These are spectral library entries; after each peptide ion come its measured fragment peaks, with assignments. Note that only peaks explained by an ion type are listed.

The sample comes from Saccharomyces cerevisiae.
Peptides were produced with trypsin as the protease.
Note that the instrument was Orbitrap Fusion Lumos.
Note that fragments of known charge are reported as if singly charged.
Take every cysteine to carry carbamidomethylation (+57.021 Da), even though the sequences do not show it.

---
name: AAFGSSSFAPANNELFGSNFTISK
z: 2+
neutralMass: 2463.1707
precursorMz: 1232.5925
peaks:
  219.1131: 2.2  # internal AF
  234.1448: 7.9  # y2
  283.1396: 4.4  # internal PAN
  290.1501: 3.3  # b3
  347.1718: 3.1  # b4
  347.2292: 4.2  # y3
  397.1830: 2.1  # internal PANN
  416.1939: 3.8  # b5-H2O
  434.2035: 3.4  # b5
  448.2772: 6.3  # y4
  503.2257: 2.7  # b6-H2O
  526.2259: 7.0  # internal PANNE
  590.2573: 6.5  # b7-H2O
  595.3470: 5.5  # y5
  639.3113: 2.7  # internal PANNEL
  709.3893: 4.4  # y6
  737.3260: 5.6  # b8-H2O
  755.3385: 4.6  # b8
  796.4214: 7.1  # y7
  808.3638: 6.6  # b9-H2O
  826.3745: 5.8  # b9
  853.4426: 24.0  # y8
  1000.5116: 24.1  # y9
  1113.5962: 14.1  # y10
  1242.6399: 6.7  # y11
  1356.6812: 6.4  # y12
  1470.7249: 9.4  # y13
  1541.7657: 4.6  # y14
  1620.7950: 18.6  # y15-H2O
  1638.8162: 100.0  # y15
  1691.8376: 4.5  # y16-H2O
  1709.8538: 18.3  # y16
  1856.9193: 6.1  # y17
  1943.9543: 4.0  # y18
Estimated confidence: 99%